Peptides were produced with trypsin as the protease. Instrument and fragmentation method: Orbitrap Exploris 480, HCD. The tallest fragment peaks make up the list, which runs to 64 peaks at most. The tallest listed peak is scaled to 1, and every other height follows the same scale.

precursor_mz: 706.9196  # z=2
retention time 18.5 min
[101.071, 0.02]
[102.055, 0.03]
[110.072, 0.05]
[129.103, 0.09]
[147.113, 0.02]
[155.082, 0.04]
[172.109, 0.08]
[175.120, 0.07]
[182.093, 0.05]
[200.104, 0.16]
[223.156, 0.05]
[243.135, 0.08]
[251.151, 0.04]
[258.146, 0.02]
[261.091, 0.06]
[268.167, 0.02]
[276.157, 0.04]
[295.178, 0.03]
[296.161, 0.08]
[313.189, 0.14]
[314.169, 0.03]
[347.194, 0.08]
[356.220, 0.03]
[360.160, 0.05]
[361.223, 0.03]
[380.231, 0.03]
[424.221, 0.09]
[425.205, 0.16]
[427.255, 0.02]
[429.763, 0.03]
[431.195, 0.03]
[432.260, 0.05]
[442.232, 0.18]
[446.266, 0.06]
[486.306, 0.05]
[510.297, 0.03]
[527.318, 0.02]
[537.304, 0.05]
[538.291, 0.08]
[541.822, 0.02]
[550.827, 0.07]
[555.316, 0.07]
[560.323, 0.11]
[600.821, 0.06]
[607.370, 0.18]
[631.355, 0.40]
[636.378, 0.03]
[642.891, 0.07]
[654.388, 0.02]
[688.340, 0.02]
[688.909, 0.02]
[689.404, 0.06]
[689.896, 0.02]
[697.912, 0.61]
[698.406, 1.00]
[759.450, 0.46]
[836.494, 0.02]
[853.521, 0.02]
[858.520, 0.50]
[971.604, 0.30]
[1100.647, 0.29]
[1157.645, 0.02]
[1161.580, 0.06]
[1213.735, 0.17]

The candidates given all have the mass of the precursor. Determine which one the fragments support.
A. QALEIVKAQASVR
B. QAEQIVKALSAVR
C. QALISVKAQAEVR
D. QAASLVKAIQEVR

A, that is, QALEIVKAQASVR.

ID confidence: confident
Assignments: 101.071 is a1, 102.055 is imm E, 172.109 is a2, 175.120 is y1, 182.093 is b2-H2O, 200.104 is b2, 243.135 is internal-LE, 258.146 is internal-ASV, 295.178 is b3-H2O, 296.161 is b3-NH3, 313.189 is b3, 356.220 is internal-LEI, 361.223 is y3, 380.231 is y7²⁺, 424.221 is b4-H2O, 425.205 is b4-NH3, 427.255 is internal-ALEI, 429.763 is y8²⁺, 432.260 is y4, 442.232 is b4, 486.306 is y9²⁺, 527.318 is a5, 537.304 is b5-H2O, 538.291 is b5-NH3, 541.822 is y10-H2O²⁺, 550.827 is y10²⁺, 555.316 is b5, 560.323 is y5, 607.370 is y11²⁺, 631.355 is y6, 636.378 is b6-H2O, 642.891 is y12²⁺, 654.388 is b6, 697.912 is p-H2O²⁺, 698.406 is p-NH3²⁺, 759.450 is y7, 836.494 is b8-NH3, 853.521 is b8, 858.520 is y8, 971.604 is y9, 1100.647 is y10, 1213.735 is y11